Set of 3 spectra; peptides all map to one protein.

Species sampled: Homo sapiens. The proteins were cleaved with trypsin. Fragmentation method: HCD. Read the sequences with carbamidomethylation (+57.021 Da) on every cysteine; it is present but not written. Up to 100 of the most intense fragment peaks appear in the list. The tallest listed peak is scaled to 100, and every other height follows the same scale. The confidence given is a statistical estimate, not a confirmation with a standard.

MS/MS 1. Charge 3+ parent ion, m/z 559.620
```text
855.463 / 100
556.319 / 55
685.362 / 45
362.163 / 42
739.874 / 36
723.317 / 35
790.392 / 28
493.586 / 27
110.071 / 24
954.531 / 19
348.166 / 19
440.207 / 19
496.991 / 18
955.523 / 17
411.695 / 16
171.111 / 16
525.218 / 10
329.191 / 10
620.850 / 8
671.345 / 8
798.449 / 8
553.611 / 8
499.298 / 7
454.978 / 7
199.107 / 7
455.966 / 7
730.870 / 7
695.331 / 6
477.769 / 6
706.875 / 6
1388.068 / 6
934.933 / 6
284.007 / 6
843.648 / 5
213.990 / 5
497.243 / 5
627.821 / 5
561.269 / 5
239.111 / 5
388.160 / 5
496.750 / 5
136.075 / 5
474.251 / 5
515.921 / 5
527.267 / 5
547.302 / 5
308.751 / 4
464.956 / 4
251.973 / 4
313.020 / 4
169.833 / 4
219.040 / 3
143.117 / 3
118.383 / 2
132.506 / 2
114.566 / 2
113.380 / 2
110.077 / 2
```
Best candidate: PTHSYHVGLEGGLGPR
Probability: 99%
What each peak is: Imm-H = 110.07 | Imm-Y = 136.08 | a2 = 171.11 | b2 = 199.11 | int TH = 239.11 | y3 = 329.19 | b6++ = 362.16 | int HSY = 388.16 | b7++ = 411.70 | b8++ = 440.21 | y10++ = 477.77 | y14+++ = 493.59 | b9++ = 496.75 | y5 = 499.30 | int HSYH = 525.22 | y15+++ = 527.27 | parent-H2O+++ = 553.61 | y6 = 556.32 | b10++ = 561.27 | y12++ = 627.82 | y13++ = 671.35 | y7 = 685.36 | b6 = 723.32 | y14-H2O++ = 730.87 | y14++ = 739.87 | y15++ = 790.39 | y8 = 798.45 | y9 = 855.46 | y10 = 954.53

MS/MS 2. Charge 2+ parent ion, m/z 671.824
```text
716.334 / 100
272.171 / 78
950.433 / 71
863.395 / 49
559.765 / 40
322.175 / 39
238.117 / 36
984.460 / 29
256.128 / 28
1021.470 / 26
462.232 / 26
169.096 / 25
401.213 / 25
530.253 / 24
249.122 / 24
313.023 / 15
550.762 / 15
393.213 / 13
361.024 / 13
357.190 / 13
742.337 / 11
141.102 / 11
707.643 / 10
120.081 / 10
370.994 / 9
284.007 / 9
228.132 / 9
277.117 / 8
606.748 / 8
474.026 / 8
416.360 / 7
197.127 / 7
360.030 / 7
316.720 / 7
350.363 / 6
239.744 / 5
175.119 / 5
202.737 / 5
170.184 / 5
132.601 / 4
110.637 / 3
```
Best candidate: [Gln->pyro-Glu]-QLPASFWEEPR
Probability: 99%
What each peak is: Imm-F = 120.08 | int PA-CO = 141.10 | int PA = 169.10 | y1 = 175.12 | a2 = 197.13 | int PAS-H2O = 238.12 | int PAS = 256.13 | y2 = 272.17 | b3 = 322.18 | b4 = 393.21 | y3 = 401.21 | b5-H2O = 462.23 | y4 = 530.25 | y9-H2O++ = 550.76 | y9++ = 559.77 | y5 = 716.33 | y6 = 863.40 | y7 = 950.43 | y8 = 1021.47

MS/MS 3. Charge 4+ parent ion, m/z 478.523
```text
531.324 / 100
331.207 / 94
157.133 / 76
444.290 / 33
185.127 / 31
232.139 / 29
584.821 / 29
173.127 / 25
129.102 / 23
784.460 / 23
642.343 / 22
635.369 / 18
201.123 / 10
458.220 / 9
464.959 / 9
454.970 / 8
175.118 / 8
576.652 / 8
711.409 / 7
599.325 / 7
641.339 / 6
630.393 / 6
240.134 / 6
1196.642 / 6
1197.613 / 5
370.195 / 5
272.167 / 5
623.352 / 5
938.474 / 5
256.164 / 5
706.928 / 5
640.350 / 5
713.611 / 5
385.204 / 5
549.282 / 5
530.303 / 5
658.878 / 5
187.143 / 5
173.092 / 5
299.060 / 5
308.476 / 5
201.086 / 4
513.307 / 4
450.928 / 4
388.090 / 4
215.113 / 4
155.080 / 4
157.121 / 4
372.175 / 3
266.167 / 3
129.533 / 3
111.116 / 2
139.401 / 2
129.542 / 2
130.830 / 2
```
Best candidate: ALAEKEPLKM[Oxidation]PGVSLVGR
Probability: 99%
What each peak is: int PG = 155.08 | a2 = 157.13 | int AE-CO = 173.09 | int SL-CO = 173.13 | y1 = 175.12 | b2 = 185.13 | int AE = 201.09 | int SL = 201.12 | y2-NH3 = 215.11 | y2 = 232.14 | b3 = 256.16 | y5++ = 266.17 | y3 = 331.21 | b4 = 385.20 | y4 = 444.29 | int AEKE = 458.22 | b5 = 513.31 | y10++ = 530.30 | y5 = 531.32 | y6 = 630.39 | y12++ = 635.37 | int PLKM[Oxidation]PG = 640.35 | b12++ = 641.34 | b6 = 642.34 | y8 = 784.46

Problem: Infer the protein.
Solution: Protein FAM181A (FAM181A, Q8N9Y4).

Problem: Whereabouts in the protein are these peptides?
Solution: QLPASFWEEPR (196-206), PTHSYHVGLEGGLGPR (207-222), ALAEKEPLKMPGVSLVGR (252-269).

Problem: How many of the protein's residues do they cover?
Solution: Coverage by residue: 45 of 354 (13%).